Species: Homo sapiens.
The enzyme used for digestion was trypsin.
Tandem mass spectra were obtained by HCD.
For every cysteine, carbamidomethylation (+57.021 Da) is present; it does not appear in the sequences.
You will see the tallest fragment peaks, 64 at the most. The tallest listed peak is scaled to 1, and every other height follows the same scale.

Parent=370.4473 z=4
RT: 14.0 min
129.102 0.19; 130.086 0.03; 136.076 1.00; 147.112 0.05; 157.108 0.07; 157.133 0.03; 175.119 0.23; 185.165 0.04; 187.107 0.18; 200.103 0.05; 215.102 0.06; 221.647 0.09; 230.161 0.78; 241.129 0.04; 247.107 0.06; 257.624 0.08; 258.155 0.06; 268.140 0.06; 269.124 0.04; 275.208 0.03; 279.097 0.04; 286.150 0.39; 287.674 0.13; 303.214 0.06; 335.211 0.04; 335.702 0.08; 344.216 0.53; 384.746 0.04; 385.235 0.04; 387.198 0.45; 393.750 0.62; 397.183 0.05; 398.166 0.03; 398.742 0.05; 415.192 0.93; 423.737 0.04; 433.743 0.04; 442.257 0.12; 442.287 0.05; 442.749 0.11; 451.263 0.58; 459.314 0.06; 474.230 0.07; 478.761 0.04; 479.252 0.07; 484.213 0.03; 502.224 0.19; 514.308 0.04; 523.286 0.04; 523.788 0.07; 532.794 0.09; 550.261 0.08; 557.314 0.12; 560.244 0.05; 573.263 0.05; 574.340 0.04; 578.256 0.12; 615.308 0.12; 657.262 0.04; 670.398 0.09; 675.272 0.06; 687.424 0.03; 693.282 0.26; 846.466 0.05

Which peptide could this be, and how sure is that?
REEYDVLDKRR
ID confidence: high, 99%

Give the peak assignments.
136.076 = Imm-Y, 157.108 = y1-H2O, 175.119 = y1, 187.107 = internal DV-CO, 215.102 = internal DV, 221.647 = y3-NH3++, 230.161 = y3++, 258.155 = a2, 268.140 = b2-H2O, 269.124 = b2-NH3, 279.097 = internal YD, 286.150 = b2, 287.674 = y4++, 335.211 = y5-H2O++, 335.702 = y5-NH3++, 344.216 = y5++, 384.746 = y6-H2O++, 385.235 = y6-NH3++, 387.198 = a3, 393.750 = y6++, 397.183 = b3-H2O, 398.166 = b3-NH3, 415.192 = b3, 442.257 = y7-H2O++, 442.287 = y3-NH3, 442.749 = y7-NH3++, 451.263 = y7++, 459.314 = y3, 502.224 = b8-NH3++, 523.788 = y8-H2O++, 532.794 = y8++, 550.261 = a4, 557.314 = y4-NH3, 560.244 = b4-H2O, 574.340 = y4, 578.256 = b4, 670.398 = y5-NH3, 675.272 = b5-H2O, 687.424 = y5, 693.282 = b5

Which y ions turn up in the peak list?
y1, y3, y4, y5, y6, y7 and y8.

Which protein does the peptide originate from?
T-cell surface glycoprotein CD3 zeta chain (CD247, P20963), residues 80 to 90.

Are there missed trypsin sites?
3, on the C-terminal side of R1, K9 and R10.